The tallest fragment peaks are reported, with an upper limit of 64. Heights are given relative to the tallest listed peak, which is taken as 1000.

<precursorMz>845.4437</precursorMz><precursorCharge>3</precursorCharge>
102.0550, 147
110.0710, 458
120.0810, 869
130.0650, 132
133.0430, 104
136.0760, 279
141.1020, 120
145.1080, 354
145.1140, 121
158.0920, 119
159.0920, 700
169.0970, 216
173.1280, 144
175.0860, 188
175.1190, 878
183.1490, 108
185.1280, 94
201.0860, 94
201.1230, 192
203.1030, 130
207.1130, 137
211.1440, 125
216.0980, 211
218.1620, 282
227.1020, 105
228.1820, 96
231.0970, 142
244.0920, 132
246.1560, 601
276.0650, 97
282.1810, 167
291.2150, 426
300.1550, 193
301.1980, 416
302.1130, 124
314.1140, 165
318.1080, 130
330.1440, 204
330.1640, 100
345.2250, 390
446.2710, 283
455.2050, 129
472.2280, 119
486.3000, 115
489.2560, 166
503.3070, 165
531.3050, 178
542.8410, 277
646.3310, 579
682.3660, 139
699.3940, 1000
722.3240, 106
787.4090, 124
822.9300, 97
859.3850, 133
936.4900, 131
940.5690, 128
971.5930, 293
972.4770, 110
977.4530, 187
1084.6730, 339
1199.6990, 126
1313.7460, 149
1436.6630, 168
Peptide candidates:
1. (+144.10)-TVWDW(+15.99)ELMNDIK(+144.10)PIWQR: fair, 80%
2. (+144.10)-TVWDWELM(+15.99)NDIK(+144.10)PIWQR: speculative, 15%
Fragment annotation (first sequence):
102.06	Imm-E
145.11	whole tag
158.09	y1-NH3
159.09	Imm-W
175.12	y1
183.15	internal-PI-CO
211.14	internal-PI
218.16	a1
246.16	b1
302.11	internal-WD
318.11	internal-DW(+15.99)
345.23	b2
472.23	y3-NH3
486.30	y6++
489.26	y3
503.31	a3
531.31	b3
542.84	y7++
646.33	b4
682.37	y5-NH3
699.39	y5
936.49	y13-NH3++
971.59	y6
977.45	b6
1084.67	y7
1199.70	y8
1313.75	y9

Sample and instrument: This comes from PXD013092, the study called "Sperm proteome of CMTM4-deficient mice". This one is from Mus musculus. Recorded for this sample: material: sperm; itraq mix: Cmtm4 knockout and wild type. Proteolytic enzyme: trypsin. Mass spectrometer used: Q Exactive.